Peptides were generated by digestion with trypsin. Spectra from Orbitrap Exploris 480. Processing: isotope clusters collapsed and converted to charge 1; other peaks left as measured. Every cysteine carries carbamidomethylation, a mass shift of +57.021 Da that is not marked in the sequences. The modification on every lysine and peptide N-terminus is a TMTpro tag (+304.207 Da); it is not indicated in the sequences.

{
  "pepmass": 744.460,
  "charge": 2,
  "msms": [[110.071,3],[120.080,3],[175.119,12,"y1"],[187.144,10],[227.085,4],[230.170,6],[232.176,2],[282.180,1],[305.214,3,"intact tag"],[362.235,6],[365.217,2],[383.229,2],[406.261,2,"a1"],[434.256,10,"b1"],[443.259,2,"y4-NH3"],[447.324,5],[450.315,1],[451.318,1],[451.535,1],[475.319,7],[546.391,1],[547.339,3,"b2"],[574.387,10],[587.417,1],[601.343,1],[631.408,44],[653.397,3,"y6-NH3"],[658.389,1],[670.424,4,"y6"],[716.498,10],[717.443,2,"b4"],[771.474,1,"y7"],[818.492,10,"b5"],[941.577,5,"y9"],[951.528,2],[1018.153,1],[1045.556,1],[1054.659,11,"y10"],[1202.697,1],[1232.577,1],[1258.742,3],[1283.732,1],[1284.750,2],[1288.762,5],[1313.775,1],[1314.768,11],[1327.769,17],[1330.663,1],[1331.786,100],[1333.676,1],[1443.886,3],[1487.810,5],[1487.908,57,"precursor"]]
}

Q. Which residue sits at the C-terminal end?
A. R, arginine.

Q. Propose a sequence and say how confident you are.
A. ELGLTPLATIR (confidence 0.99)